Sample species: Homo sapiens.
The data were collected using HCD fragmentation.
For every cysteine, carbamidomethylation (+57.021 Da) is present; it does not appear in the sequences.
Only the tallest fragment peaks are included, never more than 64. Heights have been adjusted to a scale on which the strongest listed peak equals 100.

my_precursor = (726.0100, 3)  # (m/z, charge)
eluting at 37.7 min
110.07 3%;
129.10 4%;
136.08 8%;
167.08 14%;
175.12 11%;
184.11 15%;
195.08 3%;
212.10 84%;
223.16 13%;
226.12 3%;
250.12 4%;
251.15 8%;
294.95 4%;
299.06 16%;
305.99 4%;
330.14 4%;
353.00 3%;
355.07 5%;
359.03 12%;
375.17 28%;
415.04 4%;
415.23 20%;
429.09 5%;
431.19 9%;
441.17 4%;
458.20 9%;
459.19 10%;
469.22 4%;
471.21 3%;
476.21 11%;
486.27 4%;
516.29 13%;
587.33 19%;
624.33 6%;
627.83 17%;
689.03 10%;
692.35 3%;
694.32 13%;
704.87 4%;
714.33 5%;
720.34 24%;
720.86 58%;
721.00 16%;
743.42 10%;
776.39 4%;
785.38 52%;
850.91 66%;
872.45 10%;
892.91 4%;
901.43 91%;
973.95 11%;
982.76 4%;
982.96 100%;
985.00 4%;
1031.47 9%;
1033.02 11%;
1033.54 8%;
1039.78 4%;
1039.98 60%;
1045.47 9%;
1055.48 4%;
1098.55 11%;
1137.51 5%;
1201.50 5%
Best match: PNYTMEGERPEEGVAGGLNR
P(correct): 0.99
Also possible: none
Precursor error: +3.1 ppm | Share of listed intensity explained: 74% | Cleavages seen: 14 of 19 | From protein: Ribosome quality control complex subunit TCF25 (TCF25, Q9BQ70) | Protein's organism: Homo sapiens | Precursor neutral mass: 2175.008 Da | Order not fixed by the main ion series: P10-E11, G13-V14, G16-N19
Marked peaks:
y18^2	982.96
y17^2	901.43
b2	212.10
y16^2	850.91
y19^2	1039.98
y14^2	720.86
y15^2	785.38
b3	375.17
precursor-17^3	720.34
y6	587.33
y12^2	627.83
a2	184.11
y5	516.29
y11	1098.55
b4	476.21
y18-18^2	973.95
y1	175.12
y8	743.42
y9	872.45
b4-17	459.19
b4-18	458.20
y19-17^2	1031.47
imm Y	136.08
y17-17^2	892.91
b2-17	195.08
y13^2	692.35